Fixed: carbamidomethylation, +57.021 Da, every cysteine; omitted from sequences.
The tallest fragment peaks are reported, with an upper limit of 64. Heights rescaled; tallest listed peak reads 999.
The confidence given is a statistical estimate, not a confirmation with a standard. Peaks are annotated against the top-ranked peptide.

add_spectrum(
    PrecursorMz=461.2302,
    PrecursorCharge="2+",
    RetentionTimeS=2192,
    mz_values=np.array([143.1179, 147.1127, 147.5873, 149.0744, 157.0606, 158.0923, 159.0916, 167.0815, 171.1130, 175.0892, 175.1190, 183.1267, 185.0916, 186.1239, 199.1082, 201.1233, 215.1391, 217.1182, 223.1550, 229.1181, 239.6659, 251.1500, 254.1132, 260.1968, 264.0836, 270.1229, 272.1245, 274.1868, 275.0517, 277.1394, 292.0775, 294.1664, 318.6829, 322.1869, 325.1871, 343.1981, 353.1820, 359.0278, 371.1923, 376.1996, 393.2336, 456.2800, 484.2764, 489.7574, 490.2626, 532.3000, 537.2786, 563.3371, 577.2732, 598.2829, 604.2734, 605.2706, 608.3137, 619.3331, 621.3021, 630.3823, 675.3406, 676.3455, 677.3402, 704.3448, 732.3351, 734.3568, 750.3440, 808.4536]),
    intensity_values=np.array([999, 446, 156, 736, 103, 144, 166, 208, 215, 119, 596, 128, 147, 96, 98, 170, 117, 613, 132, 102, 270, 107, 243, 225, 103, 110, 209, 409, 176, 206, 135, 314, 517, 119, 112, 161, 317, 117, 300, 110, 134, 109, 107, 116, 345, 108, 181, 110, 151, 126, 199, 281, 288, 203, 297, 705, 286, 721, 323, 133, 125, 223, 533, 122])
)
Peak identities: 143.1179 a2, 158.0923 y1-NH3, 171.1130 b2, 175.1190 y1, 274.1868 y2, 490.2626 y4, 604.2734 y5-NH3, 621.3021 y5, 732.3351 y6-H2O, 750.3440 y6
Suggested sequence: GIEMSEVR isolated at M+1 0.85
Elemental formula: C37H65N11O14S
Matched intensity: 25%
Bond coverage: 5 of 7
Neutral mass: 920.446 Da (M+1 peak)
Order taken from the database: G1-I2, S5-E6

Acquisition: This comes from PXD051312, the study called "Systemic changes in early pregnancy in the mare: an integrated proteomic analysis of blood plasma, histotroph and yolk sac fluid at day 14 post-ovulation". Source organism: Equus caballus. Plasma lysed in Na2CO3 with inhibitors, sonicated, urea/thiourea denatured, reduced (DTT), alkylated (iodoacetamide), Lys-C/trypsin digested, lipids precipitated with formic acid, desalted; processed in batches of 12; LC-MS/MS on Orbitrap (Exactive Plus / Exploris 480). The digestion used trypsin. Which fragmentation method? HCD.